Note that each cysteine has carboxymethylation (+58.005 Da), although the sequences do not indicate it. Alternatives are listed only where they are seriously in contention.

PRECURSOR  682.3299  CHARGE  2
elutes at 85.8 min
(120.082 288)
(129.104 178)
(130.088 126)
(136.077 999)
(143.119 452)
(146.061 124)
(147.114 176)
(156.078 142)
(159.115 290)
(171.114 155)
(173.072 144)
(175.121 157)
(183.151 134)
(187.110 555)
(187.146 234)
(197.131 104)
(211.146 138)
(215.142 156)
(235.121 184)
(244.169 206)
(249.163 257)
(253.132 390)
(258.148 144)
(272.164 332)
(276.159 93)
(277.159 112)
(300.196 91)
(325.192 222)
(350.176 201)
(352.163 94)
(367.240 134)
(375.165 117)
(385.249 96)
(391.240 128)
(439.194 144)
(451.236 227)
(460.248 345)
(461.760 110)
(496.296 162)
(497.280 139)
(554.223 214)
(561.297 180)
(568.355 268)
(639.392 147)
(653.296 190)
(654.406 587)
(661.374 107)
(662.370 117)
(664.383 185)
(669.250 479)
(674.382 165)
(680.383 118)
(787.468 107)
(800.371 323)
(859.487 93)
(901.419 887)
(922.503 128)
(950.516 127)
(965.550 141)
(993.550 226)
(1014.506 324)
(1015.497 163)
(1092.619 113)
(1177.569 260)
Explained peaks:
* 175.12 = y1+ +R
* 451.24 = y3+ +FE
* 653.30 = y5+ +SD
* 800.37 = y6+ +F
* 901.42 = y7+ +T
* 1014.51 = y8+ +I
* 1177.57 = y9+ +Y
* 187.11 = b2+ +SV
* 350.18 = b3+ +Y
* 159.12 = a2+
* 120.08 = imm. F
* 136.08 = imm. Y
Rank 1: SVYITFSDFER
Match probability: 0.99
Precursor error: -0.2 ppm; Intensity explained: 33%; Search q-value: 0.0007; Observed mass: 1362.645 Da

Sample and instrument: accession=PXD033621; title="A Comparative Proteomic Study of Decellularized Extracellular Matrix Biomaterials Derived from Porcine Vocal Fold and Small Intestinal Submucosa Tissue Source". The sample under study is from Sus scrofa. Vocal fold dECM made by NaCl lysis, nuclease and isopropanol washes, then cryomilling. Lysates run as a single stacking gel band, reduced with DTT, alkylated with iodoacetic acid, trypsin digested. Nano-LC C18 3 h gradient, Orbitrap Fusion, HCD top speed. Recorded for this sample: material: small intestinal submucosa; treatment: decellularized (commercial). Digestion of the proteins employed trypsin. Instrument for these spectra: Orbitrap Fusion.